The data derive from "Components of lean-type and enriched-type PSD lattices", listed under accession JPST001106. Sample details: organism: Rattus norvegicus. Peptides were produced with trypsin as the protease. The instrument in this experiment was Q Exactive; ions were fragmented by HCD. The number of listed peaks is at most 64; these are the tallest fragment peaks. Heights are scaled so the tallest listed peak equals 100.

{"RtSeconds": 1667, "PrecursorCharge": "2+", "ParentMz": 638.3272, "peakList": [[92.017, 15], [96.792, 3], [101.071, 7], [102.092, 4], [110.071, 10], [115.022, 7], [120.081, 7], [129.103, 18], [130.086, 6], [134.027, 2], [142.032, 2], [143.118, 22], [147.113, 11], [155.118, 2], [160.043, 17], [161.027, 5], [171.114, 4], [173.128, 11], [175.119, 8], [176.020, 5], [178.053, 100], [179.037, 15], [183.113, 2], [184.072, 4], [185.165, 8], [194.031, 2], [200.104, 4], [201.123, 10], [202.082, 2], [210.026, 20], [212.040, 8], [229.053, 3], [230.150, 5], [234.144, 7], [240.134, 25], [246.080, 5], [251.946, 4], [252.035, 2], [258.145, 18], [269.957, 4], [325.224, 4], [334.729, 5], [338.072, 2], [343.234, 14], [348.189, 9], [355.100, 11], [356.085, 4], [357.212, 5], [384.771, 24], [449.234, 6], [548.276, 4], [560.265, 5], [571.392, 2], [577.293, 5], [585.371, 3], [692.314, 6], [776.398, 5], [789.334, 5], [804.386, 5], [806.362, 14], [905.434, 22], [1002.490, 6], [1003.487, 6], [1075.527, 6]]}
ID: LSGIVNDQTNSK
Estimated confidence: highly likely
Modified residues: none
Matched intensity: 34%
Order taken from the database: L1-S2
Peak labels: 101.071 [immonium Q] | 129.103 [y1-H2O] | 130.086 [y1-NH3] | 147.113 [y1] | 173.128 [a2] | 183.113 [b2-H2O] | 201.123 [b2] | 230.150 [a3] | 234.144 [y2] | 240.134 [b3-H2O] | 258.145 [b3] | 348.189 [y3] | 357.212 [internal-SGIV] | 449.234 [y4] | 560.265 [y5-NH3] | 577.293 [y5] | 692.314 [y6] | 789.334 [y7-NH3] | 806.362 [y7] | 905.434 [y8] | 1075.527 [y10]